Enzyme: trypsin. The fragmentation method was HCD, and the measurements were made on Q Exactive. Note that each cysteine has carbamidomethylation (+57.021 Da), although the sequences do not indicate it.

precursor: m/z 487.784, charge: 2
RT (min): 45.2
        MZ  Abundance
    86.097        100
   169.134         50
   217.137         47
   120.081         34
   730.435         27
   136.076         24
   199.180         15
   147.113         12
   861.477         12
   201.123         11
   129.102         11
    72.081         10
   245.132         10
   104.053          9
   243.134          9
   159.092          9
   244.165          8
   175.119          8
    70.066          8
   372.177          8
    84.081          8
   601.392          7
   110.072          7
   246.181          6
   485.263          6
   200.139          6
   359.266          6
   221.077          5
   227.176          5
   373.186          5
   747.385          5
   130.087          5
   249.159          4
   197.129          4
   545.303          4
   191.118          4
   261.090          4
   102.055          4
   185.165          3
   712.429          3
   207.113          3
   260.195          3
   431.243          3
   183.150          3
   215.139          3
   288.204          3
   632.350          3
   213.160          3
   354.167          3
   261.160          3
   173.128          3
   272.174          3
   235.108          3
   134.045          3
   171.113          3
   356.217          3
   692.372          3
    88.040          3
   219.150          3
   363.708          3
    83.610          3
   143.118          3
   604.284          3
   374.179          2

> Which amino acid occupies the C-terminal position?
K = lysine.

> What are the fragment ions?
y1 147.113
y2 246.181
y3 359.266
y5 601.392
y6 730.435
y7 861.477
y7++ 431.243
b2 245.132
y1-H2O 129.102
y1-NH3 130.087
y6-H2O 712.429
a2 217.137
int LV-CO 185.165
int LV 213.160
int EI-CO 215.139
int EI 243.134
int ME 261.090
int EIE-H2O 354.167
int IEL 356.217
int EIE 372.177
int EIEL 485.263
immonium V 72.081
immonium K-NH3 84.081
immonium L/I 86.097
immonium E 102.055
immonium M 104.053

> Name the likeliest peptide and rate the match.
- LMEIELVK, 0.99

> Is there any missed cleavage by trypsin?
No missed cleavages.

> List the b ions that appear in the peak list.
b2.

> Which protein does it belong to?
Disks large 1 tumor suppressor protein (PSYICH_LOCUS9972, A0A9P0CX04), residues 105 to 112.